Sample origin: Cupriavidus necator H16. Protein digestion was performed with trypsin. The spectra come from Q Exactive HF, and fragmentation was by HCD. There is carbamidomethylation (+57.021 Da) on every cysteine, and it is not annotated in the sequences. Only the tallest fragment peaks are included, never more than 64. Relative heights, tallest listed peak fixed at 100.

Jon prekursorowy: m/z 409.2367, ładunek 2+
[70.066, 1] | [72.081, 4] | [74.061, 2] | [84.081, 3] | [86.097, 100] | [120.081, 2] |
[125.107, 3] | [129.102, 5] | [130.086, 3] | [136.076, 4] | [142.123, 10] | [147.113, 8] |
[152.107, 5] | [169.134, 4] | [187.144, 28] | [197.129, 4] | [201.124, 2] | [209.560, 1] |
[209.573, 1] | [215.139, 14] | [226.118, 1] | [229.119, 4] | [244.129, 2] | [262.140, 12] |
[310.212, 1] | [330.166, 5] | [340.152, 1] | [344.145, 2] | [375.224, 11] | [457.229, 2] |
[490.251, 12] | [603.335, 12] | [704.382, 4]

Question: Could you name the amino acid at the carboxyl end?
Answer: Lysine [K].

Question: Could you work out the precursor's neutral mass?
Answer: Multiplying (m/z − 1.00728) by 2 gives a neutral mass of 816.459 Da.

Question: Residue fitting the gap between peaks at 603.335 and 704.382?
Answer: Gap of 101.047 observed, consistent with residue mass 101.048 for threonine (T).

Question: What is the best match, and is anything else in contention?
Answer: LTIDLDK [99%]

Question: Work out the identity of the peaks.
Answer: 147.11 -> y1, 262.14 -> y2, 375.22 -> y3, 490.25 -> y4, 603.34 -> y5, 704.38 -> y6, 215.14 -> b2, 129.10 -> y1-H2O, 130.09 -> y1-NH3, 244.13 -> y2-H2O, 197.13 -> b2-H2O, 310.21 -> b3-H2O, 187.14 -> a2, 201.12 -> int ID-CO, 229.12 -> int ID, 330.17 -> int TID, 344.15 -> int DLD, 457.23 -> int IDLD, 74.06 -> imm(T), 84.08 -> imm(K-NH3), 86.10 -> imm(L/I)

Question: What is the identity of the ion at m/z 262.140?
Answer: m/z 262.140 is identified as y2, representing the last 2 residues (DK), charge 1+.

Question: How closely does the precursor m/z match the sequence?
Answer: The m/z calculates to 409.2369, so the error is -0.5 ppm.

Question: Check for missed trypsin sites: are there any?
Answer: Missed cleavages: none.